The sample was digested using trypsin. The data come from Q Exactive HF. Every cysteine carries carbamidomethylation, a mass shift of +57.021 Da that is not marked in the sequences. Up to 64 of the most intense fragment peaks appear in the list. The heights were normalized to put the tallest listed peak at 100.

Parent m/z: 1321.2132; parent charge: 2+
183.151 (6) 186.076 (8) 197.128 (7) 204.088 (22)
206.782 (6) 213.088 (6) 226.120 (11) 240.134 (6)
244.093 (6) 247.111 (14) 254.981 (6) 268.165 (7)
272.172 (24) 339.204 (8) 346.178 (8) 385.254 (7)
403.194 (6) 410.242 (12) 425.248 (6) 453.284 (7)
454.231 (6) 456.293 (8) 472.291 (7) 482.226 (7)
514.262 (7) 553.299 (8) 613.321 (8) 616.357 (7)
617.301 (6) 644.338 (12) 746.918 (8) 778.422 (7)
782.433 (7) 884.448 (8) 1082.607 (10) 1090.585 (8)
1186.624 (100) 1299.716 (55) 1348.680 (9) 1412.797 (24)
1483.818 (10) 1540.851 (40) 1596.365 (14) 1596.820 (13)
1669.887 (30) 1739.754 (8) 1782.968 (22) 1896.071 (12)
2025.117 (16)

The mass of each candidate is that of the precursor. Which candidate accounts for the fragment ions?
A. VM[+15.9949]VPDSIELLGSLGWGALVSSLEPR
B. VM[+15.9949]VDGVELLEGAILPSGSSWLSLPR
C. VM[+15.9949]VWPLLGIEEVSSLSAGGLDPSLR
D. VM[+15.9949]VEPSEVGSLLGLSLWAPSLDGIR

Option: B; peptide: VM[+15.9949]VDGVELLEGAILPSGSSWLSLPR.

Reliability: 0.99
Ion assignments: 272.172 (y2), 385.254 (y3), 472.291 (y4), 1186.624 (y11), 1299.716 (y12), 1412.797 (y13), 1483.818 (y14), 1540.851 (y15), 1669.887 (y16), 1782.968 (y17), 1896.071 (y18), 2025.117 (y19), 247.111 (b2), 346.178 (b3), 617.301 (b6), 1082.607 (y21-NH3 2+), 454.231 (b5-CH4SO), 553.299 (b6-CH4SO)